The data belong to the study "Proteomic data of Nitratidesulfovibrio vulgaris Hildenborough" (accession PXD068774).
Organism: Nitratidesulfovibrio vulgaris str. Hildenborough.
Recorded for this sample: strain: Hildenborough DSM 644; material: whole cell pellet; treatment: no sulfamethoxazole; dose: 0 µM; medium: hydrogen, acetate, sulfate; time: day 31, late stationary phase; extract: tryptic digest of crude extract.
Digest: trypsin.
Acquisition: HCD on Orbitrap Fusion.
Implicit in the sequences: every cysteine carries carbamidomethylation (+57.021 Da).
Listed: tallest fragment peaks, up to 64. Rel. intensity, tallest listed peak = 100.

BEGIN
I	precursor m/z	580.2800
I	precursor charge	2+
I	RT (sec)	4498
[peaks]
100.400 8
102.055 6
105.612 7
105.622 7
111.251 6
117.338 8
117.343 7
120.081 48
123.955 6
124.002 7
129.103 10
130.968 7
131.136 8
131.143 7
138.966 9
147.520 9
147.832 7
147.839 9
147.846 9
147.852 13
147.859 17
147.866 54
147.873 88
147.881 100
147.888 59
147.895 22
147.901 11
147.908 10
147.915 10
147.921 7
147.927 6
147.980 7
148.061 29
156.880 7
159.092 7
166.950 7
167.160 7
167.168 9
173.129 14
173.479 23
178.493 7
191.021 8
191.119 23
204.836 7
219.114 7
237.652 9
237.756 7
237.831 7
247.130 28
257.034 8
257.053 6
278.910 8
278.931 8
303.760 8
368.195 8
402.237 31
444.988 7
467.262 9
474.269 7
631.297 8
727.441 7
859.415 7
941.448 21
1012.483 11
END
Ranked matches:
- FADWTHPASK	strong, 90%
Modified residues: none | Chemical formula: C54H74N14O15 | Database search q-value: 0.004 | Source protein: Cytochrome c nitrite reductase subunit NrfA (nrfA, Q72EF3) | Location: 281-290 | Species: Nitratidesulfovibrio vulgaris | Precursor neutral mass: 1158.545 Da
Annotation:
- 120.081: immonium F
- 129.103: y(1)-H2O+
- 159.092: immonium W
- 191.119: a(2)+
- 219.114: b(2)+
- 402.237: y(4)+
- 941.448: y(8)+
- 1012.483: y(9)+